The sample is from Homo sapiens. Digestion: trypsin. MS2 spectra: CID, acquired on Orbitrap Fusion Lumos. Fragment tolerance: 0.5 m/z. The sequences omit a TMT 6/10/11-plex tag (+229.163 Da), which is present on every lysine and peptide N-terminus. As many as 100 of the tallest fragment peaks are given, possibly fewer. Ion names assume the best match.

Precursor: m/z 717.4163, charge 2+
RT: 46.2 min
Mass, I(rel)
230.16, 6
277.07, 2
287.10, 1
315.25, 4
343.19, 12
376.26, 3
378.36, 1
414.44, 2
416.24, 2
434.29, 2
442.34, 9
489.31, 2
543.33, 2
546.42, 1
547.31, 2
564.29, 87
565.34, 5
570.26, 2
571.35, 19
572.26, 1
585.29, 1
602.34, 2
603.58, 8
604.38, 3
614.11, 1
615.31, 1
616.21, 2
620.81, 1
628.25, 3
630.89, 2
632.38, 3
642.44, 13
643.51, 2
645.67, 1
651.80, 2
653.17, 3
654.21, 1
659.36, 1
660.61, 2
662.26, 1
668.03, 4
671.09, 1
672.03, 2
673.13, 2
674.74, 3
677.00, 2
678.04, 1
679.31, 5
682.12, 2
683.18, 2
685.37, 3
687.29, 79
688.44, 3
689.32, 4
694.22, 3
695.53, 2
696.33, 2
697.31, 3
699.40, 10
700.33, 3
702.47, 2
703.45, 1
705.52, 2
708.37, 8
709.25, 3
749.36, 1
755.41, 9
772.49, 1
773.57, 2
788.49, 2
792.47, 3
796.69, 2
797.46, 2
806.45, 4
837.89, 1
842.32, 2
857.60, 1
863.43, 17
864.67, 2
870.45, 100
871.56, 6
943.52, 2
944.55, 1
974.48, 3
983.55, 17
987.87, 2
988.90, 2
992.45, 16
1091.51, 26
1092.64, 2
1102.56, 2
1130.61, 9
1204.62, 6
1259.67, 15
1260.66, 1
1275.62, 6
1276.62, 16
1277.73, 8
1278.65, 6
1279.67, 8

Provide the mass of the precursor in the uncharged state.
Take the m/z, subtract 1.00728, multiply what remains by 2, and you get 1432.818 Da.

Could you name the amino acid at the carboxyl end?
R = arginine.

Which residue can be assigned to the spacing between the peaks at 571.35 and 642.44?
Here the gap is 71.09, a match for alanine (A) with its residue mass of 71.04.

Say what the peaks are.
564.29 y4+, 679.31 y5+, 792.47 y6+, 863.43 y7+, 992.45 y8+, 1091.51 y9+, 343.19 b1+, 442.34 b2+, 571.35 b3+, 642.44 b4+, 755.41 b5+, 870.45 b6+, 983.55 b7+, 1130.61 b8+, 1259.67 b9+, 547.31 y4-NH3+, 974.48 y8-H2O+, 315.25 a1+, 708.37 prec-H2O++, 565.34 y4+ isotope, 572.26 b3+ isotope, 643.51 b4+ isotope, 871.56 b6+ isotope, 1092.64 y9+ isotope, 1260.66 b9+ isotope

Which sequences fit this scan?
LVEALDLFER
Match confidence: confident

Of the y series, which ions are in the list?
y4, y5, y6, y7, y8 and y9.

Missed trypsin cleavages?
No, none.

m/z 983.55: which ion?
The m/z 983.55 peak is b7+, meaning the first 7 residues (LVEALDL), charge 1+.